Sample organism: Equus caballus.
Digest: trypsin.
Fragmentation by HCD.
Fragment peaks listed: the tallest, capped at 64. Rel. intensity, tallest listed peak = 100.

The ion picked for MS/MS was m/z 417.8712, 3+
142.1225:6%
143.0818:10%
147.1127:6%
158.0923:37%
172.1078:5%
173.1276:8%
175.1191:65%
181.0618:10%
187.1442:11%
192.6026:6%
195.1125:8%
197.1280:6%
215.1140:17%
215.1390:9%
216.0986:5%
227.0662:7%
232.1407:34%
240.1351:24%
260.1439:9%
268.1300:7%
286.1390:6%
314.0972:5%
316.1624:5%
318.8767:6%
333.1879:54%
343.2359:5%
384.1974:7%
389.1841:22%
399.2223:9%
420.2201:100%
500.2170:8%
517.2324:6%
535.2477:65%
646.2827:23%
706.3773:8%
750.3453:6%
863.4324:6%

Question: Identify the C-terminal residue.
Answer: R, that is, arginine.

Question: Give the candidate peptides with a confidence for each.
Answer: MKELSQDSTGR [0.99]

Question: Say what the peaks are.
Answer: 158.0923 (y1-NH3), 175.1191 (y1), 215.1140 (y2-NH3), 216.0986 (internal SQ), 232.1407 (y2), 260.1439 (b2), 268.1300 (y5²⁺), 316.1624 (y3-NH3), 333.1879 (y3), 389.1841 (b3), 420.2201 (y4), 517.2324 (y5-H2O), 535.2477 (y5), 646.2827 (y6-NH3), 750.3453 (y7), 863.4324 (y8)

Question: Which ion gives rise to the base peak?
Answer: The m/z 420.2201 peak is y4, meaning the last 4 residues (STGR), charge 1+.

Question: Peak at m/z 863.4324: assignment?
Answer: You are looking at y8 at m/z 863.4324, which corresponds to the last 8 residues (LSQDSTGR), charge 1+.

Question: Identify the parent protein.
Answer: Spermine synthase (SMS, A0A9L0R8D9), residues 108 to 118 (other genes whose proteins hold it: 1).

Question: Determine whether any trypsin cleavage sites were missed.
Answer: Yes: after K2 (1 in all).